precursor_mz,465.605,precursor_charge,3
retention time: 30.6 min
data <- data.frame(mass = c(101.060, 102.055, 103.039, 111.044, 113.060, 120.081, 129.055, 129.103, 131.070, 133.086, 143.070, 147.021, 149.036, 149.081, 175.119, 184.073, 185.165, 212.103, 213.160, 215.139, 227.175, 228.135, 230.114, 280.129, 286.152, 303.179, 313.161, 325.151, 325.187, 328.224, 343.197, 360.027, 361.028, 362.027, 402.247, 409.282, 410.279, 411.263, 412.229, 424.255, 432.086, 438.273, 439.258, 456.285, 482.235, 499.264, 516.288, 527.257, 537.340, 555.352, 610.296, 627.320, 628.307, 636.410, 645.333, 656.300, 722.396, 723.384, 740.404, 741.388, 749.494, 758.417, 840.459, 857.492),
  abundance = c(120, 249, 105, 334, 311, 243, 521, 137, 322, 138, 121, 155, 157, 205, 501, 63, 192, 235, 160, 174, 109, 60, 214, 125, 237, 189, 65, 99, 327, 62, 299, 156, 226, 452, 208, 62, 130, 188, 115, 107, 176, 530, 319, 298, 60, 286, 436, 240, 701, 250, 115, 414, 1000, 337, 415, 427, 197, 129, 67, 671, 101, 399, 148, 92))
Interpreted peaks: 175.119 (y1); 303.179 (y2); 402.247 (y3); 516.288 (y4); 645.333 (y5); 758.417 (y6); 857.492 (y7); 439.258 (b4); 286.152 (y2-NH3); 499.264 (y4-NH3); 627.320 (y5-H2O); 628.307 (y5-NH3); 740.404 (y6-H2O); 741.388 (y6-NH3); 840.459 (y7-NH3); 411.263 (a4); 328.224 (int. TII); 102.055 (imm. E)
Candidate sequences:
1. [Gln->pyro-Glu]-QTIIVVLENVQR (prob. 99%)
Modified residues: cyclisation to pyroglutamate on the N-terminus
Explained intensity: 37%
Backbone bonds with an ion: 8 of 11
Source protein: Apolipoprotein B-100 (APOB, P04114)
Neutral mass: 1393.793 Da
Order not fixed by the main ion series: Q1-I4

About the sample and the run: Organism of origin: Homo sapiens. HDL isolated from plasma, digested; peptides separated by strong cation exchange in salt steps (2–500 mM) followed by reversed-phase LC-MS/MS on a Q Exactive. Sample details: material: high density lipoprotein (HDL) particles; clinical group: healthy control; fraction: SCX salt step 20 mM; method: 2D SCX/RP LC-MS/MS, Q Exactive. Enzyme: trypsin. The technique used to fragment the peptides was HCD.